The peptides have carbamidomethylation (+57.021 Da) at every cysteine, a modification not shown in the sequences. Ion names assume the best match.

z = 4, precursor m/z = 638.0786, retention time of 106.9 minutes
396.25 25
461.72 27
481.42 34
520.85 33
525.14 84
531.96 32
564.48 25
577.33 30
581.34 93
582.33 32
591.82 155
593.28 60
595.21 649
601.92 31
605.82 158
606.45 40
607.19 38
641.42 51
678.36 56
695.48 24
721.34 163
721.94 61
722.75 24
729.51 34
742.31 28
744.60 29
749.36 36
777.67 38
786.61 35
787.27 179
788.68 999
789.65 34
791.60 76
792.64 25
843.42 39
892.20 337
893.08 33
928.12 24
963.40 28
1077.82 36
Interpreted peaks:
y13+++	525.14
y15+++	595.21
y10++	605.82
y11++	641.42
b7-H2O	678.36
y12++	721.34
b8-H2O	749.36
y13++	787.27
y21+++	788.68
y14++	843.42
y15++	892.20
Top hit: SVPLEVAAPIMCAGITCYRALKE
Posterior probability: 90%
Molecular formula: C111H185N29O33S3
Theoretical neutral mass: 2548.2852 Da
Matched intensity: 70%
Cleavages seen: 7 of 22
Taxon: Schizosaccharomyces pombe
Neutral mass: 2548.285 Da

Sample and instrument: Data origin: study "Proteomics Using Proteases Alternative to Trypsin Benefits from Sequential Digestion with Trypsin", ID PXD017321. The sample was obtained from Schizosaccharomyces pombe OY26. Conditions of this sample: strain: oy26; material: whole cell lysate; extract: in-gel digest with GluC. enzyme=Glu-C. Measured on LTQ Orbitrap Elite (CID). Low-resolution MS/MS; allow 0.5 m/z on fragment masses.